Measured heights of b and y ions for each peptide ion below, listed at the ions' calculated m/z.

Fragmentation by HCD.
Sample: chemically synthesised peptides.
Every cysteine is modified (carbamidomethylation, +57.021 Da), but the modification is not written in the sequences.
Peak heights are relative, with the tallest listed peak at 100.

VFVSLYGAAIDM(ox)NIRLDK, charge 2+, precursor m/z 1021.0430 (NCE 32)
[
- 147.113 | 11.0 "y1"
- 247.144 | 100.0 "b2"
- 346.213 | 19.0 "b3"
- 433.245 | 24.0 "b4"
- 531.325 | 16.0 "y4"
- 546.329 | 9.0 "b5"
- 666.851 | 7.0 "y12^2"
- 748.382 | 18.0 "y13^2"
- 758.452 | 11.0 "y6"
- 848.440 | 11.0 "y15^2"
- 897.975 | 8.0 "y16^2"
- 905.487 | 24.0 "y7"
- 908.488 | 6.0 "b9"
- 1020.514 | 28.0 "y8"
- 1133.598 | 31.0 "y9"
- 1204.635 | 44.0 "y10"
- 1275.673 | 19.0 "y11"
- 1332.694 | 59.0 "y12"
- 1495.757 | 53.0 "y13"
- 1608.841 | 8.0 "y14"
- 1695.873 | 16.0 "y15"
]

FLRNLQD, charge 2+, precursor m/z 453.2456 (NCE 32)
[
- 134.045 | 35.0 "y1"
- 261.160 | 9.0 "b2"
- 262.103 | 10.0 "y2"
- 266.156 | 7.0 "b4^2"
- 322.698 | 15.0 "b5^2"
- 386.727 | 4.0 "b6^2"
- 417.261 | 23.0 "b3"
- 531.304 | 100.0 "b4"
- 644.388 | 77.0 "b5"
- 645.331 | 35.0 "y5"
- 758.416 | 21.0 "y6"
- 772.446 | 19.0 "b6"
]

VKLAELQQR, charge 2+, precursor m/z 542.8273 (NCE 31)
[
- 175.119 | 6.0 "y1"
- 228.171 | 26.0 "b2"
- 303.178 | 3.0 "y2"
- 341.255 | 10.0 "b3"
- 412.292 | 2.0 "b4"
- 431.236 | 4.0 "y3"
- 493.293 | 39.0 "y8^2"
- 541.334 | 2.0 "b5"
- 544.320 | 13.0 "y4"
- 673.363 | 17.0 "y5"
- 744.400 | 51.0 "y6"
- 857.484 | 100.0 "y7"
- 985.579 | 2.0 "y8"
]

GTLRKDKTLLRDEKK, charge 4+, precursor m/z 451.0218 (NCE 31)
[
- 147.113 | 25.0 "y1"
- 159.076 | 4.0 "b2"
- 186.124 | 3.0 "b5^3"
- 275.208 | 12.0 "y2"
- 278.682 | 3.0 "b5^2"
- 336.195 | 7.0 "b6^2"
- 377.568 | 2.0 "y9^3"
- 394.735 | 2.0 "y6^2"
- 400.243 | 14.0 "b7^2"
- 404.250 | 3.0 "y3"
- 428.262 | 5.0 "b4"
- 451.277 | 100.0 "y7^2"
- 466.612 | 5.0 "b12^3"
- 501.801 | 11.0 "y8^2"
- 507.309 | 2.0 "b9^2"
- 509.626 | 6.0 "b13^3"
- 510.642 | 3.0 "y12^3"
- 519.277 | 2.0 "y4"
- 548.337 | 15.0 "y13^3"
- 552.325 | 17.0 "b14^3"
- 556.357 | 4.0 "b5"
- 565.848 | 6.0 "y9^2"
- 582.019 | 2.0 "y14^3"
- 623.362 | 2.0 "y10^2"
- 671.383 | 6.0 "b6"
- 699.415 | 4.0 "b12^2"
- 763.936 | 3.0 "b13^2"
- 799.478 | 2.0 "b7"
]

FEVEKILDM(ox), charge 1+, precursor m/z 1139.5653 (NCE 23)
[
- 376.187 | 2.0 "b3"
- 505.229 | 8.0 "b4"
- 507.248 | 2.0 "y4"
- 633.324 | 15.0 "b5"
- 635.343 | 8.0 "y5"
- 746.408 | 54.0 "b6"
- 764.386 | 5.0 "y6"
- 859.492 | 38.0 "b7"
- 863.454 | 5.0 "y7"
- 974.519 | 100.0 "b8"
]

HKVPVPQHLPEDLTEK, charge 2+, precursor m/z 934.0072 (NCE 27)
[
- 266.161 | 45.0 "b2"
- 365.230 | 100.0 "b3"
- 377.203 | 7.0 "y3"
- 490.287 | 13.0 "y4"
- 561.351 | 23.0 "b5"
- 653.836 | 10.0 "y11^2"
- 745.909 | 7.0 "b13^2"
- 751.896 | 11.0 "y13^2"
- 786.462 | 6.0 "b7"
- 801.430 | 22.0 "y14^2"
- 831.409 | 38.0 "y7"
- 860.954 | 19.0 "b15^2"
- 865.478 | 11.0 "y15^2"
- 944.494 | 10.0 "y8"
- 1036.605 | 15.0 "b9"
- 1306.664 | 36.0 "y11"
- 1377.727 | 9.0 "b12"
- 1502.785 | 90.0 "y13"
- 1601.853 | 13.0 "y14"
]

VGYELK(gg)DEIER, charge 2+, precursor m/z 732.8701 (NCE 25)
[
- 157.097 | 5.0 "b2"
- 175.119 | 20.0 "y1"
- 304.162 | 26.0 "y2"
- 320.160 | 23.0 "b3"
- 417.246 | 17.0 "y3"
- 449.203 | 33.0 "b4"
- 452.230 | 2.0 "y6^2"
- 508.772 | 19.0 "y7^2"
- 546.288 | 23.0 "y4"
- 562.287 | 17.0 "b5"
- 573.293 | 20.0 "y8^2"
- 645.814 | 5.0 "b10^2"
- 654.825 | 93.0 "y9^2"
- 661.315 | 85.0 "y5"
- 683.336 | 75.0 "y10^2"
- 804.425 | 32.0 "b6"
- 903.453 | 100.0 "y6"
- 919.452 | 10.0 "b7"
- 1016.537 | 74.0 "y7"
- 1048.495 | 8.0 "b8"
- 1145.580 | 43.0 "y8"
- 1161.579 | 10.0 "b9"
- 1290.621 | 9.0 "b10"
- 1308.643 | 6.0 "y9"
- 1365.664 | 8.0 "y10"
]

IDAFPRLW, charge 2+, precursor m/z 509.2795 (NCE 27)
[
- 205.097 | 3.0 "y1"
- 229.118 | 65.0 "b2"
- 286.171 | 3.0 "y4^2"
- 300.155 | 47.0 "b3"
- 359.705 | 2.0 "y5^2"
- 447.224 | 3.0 "b4"
- 474.282 | 3.0 "y3"
- 571.335 | 100.0 "y4"
- 700.378 | 1.0 "b6"
- 718.404 | 24.0 "y5"
- 789.441 | 67.0 "y6"
- 813.462 | 2.0 "b7"
- 904.468 | 47.0 "y7"
]

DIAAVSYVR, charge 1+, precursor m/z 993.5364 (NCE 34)
[
- 175.119 | 59.0 "y1"
- 229.118 | 16.0 "b2"
- 274.187 | 7.0 "y2"
- 300.155 | 61.0 "b3"
- 371.193 | 82.0 "b4"
- 437.251 | 8.0 "y3"
- 470.261 | 20.0 "b5"
- 524.283 | 9.0 "y4"
- 557.293 | 14.0 "b6"
- 623.351 | 5.0 "y5"
- 694.388 | 3.0 "y6"
- 720.356 | 5.0 "b7"
- 765.425 | 4.0 "y7"
- 819.425 | 2.0 "b8"
- 878.509 | 100.0 "y8"
]

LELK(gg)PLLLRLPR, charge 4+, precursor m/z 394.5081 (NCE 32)
[
- 175.119 | 2.0 "y1"
- 243.134 | 13.0 "b2"
- 272.172 | 2.0 "y2"
- 299.682 | 1.0 "b4^2"
- 326.559 | 3.0 "y8^3"
- 327.724 | 2.0 "y5^2"
- 356.218 | 2.0 "b3"
- 384.266 | 10.0 "y6^2"
- 385.256 | 2.0 "y3"
- 440.808 | 12.0 "y7^2"
- 489.335 | 100.0 "y8^2"
- 610.404 | 5.0 "y9^2"
]

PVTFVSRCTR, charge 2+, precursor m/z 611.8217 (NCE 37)
[
- 175.119 | 86.2 "y1"
- 197.128 | 100.0 "b2"
- 298.176 | 51.7 "b3"
- 436.197 | 27.6 "y3"
- 445.245 | 17.2 "b4"
- 513.761 | 39.6 "y8^2"
- 563.295 | 27.6 "y9^2"
- 778.399 | 10.3 "y6"
- 925.467 | 10.3 "y7"
- 947.477 | 10.3 "b8"
- 1026.515 | 24.1 "y8"
- 1048.524 | 15.5 "b9"
]

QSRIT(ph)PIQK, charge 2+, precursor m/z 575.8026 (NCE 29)
[
- 147.113 | 37.0 "y1"
- 275.171 | 48.0 "y2"
- 372.199 | 6.0 "b3"
- 388.255 | 4.0 "y3"
- 468.257 | 5.0 "y7^2"
- 485.308 | 100.0 "y4"
- 502.750 | 4.0 "b8^2"
- 666.297 | 16.0 "b5"
- 876.434 | 32.0 "b7"
- 1004.492 | 14.0 "b8"
]

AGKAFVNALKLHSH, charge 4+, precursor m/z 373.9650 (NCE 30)
[
- 110.071 | 78.0 "imm(H)"
- 129.066 | 13.0 "b2"
- 156.077 | 80.0 "y1"
- 243.109 | 78.0 "y2"
- 257.161 | 22.0 "b3"
- 269.161 | 8.0 "y7^3"
- 311.177 | 14.0 "y5^2"
- 328.198 | 30.0 "b4"
- 367.719 | 22.0 "y6^2"
- 380.168 | 47.0 "y3"
- 403.238 | 41.0 "y7^2"
- 460.259 | 36.0 "y8^2"
- 475.266 | 100.0 "b5"
- 493.252 | 57.0 "y4"
- 574.335 | 22.0 "b6"
- 618.846 | 14.0 "y11^2"
- 621.347 | 50.0 "y5"
- 734.431 | 20.0 "y6"
]

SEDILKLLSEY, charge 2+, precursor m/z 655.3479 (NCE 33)
[
- 182.081 | 76.0 "y1"
- 217.082 | 100.0 "b2"
- 332.109 | 96.0 "b3"
- 445.193 | 24.0 "b4"
- 558.277 | 18.0 "b5"
- 752.419 | 32.0 "y6"
- 799.456 | 27.0 "b7"
- 865.503 | 31.0 "y7"
- 912.540 | 22.0 "b8"
- 1093.614 | 17.0 "y9"
- 1128.615 | 8.0 "b10"
]